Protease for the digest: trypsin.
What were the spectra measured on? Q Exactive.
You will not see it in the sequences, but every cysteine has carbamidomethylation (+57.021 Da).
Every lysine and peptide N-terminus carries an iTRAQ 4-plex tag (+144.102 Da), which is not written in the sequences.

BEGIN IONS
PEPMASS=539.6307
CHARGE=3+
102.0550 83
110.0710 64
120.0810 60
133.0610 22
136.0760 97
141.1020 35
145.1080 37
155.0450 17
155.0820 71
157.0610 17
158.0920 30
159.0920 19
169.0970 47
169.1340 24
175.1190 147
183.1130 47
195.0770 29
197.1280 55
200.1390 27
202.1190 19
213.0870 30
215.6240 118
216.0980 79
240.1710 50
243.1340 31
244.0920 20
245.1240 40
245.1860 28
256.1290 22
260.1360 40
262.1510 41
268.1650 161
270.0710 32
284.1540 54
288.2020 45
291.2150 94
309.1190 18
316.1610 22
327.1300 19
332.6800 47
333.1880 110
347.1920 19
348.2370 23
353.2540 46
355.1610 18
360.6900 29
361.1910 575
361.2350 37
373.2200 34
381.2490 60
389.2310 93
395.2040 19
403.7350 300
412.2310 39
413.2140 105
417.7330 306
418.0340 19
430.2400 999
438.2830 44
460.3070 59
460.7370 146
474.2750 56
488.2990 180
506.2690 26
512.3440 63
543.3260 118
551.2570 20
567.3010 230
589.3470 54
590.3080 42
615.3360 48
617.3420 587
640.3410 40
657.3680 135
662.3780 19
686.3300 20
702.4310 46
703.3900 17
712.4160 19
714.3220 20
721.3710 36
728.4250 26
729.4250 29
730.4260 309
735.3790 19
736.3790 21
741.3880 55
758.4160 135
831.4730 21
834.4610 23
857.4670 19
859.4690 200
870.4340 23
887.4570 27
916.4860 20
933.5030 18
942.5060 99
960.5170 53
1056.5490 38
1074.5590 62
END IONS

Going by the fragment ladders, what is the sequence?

The 3+ precursor ion, m/z 539.6307, has neutral mass 1615.870 Da.

y series, C-terminal end first, starting from the mass of water plus a proton (19.018):
y1 175.1190: +156.1012 = R
y2 262.1510: +87.0320 = S
y3 333.1880: +71.0370 = A
y4 430.2400: +97.0520 = P
y5 543.3260: +113.0860 = L/I
y6 657.3680: +114.0420 = N
y7 758.4160: +101.0480 = T
y8 887.4570: +129.0410 = E
How far from the last y ion to MH+? 729.42 = a gap, not read here

Take a proton (1.007) as the start and read the b series from the N-terminus:
b2 389.2310: +388.2237 = possibly F + P, or L/I + M, after taking off the terminal +144.10
b3 488.2990: +99.0680 = V
b4 617.3420: +129.0430 = E
b5 730.4260: +113.0840 = L/I
b6 859.4690: +129.0430 = E
b7 960.5170: +101.0480 = T
b8 1074.5590: +114.0420 = N

From these steps alone: <gap 388.2237>VELETNLPASR. Leu and Ile weigh the same, so both are written L.

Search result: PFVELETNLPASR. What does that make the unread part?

388.2237: (itraq4)-PF, 388.223 by calculation
The peptide's calculated mass is 1615.869 Da.

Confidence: 99%
Peak assignments:
102.0550 → imm E
120.0810 → imm F
141.1020 → int(PA-CO)
145.1080 → cleaved tag
158.0920 → y1-NH3
169.0970 → int(PA)
175.1190 → y1
215.6240 → y4^2
216.0980 → int(TN)
243.1340 → int(EL)
245.1240 → y2-NH3
256.1290 → int(PAS)
262.1510 → y2
316.1610 → y3-NH3
333.1880 → y3
361.2350 → a2
389.2310 → b2
412.2310 → y4-H2O
413.2140 → y4-NH3
430.2400 → y4
460.3070 → a3
488.2990 → b3
543.3260 → y5
589.3470 → a4
617.3420 → b4
640.3410 → y6-NH3
657.3680 → y6
702.4310 → a5
712.4160 → b5-H2O
730.4260 → b5
741.3880 → y7-NH3
758.4160 → y7
831.4730 → a6
859.4690 → b6
870.4340 → y8-NH3
887.4570 → y8
942.5060 → b7-H2O
960.5170 → b7
1056.5490 → b8-H2O
1074.5590 → b8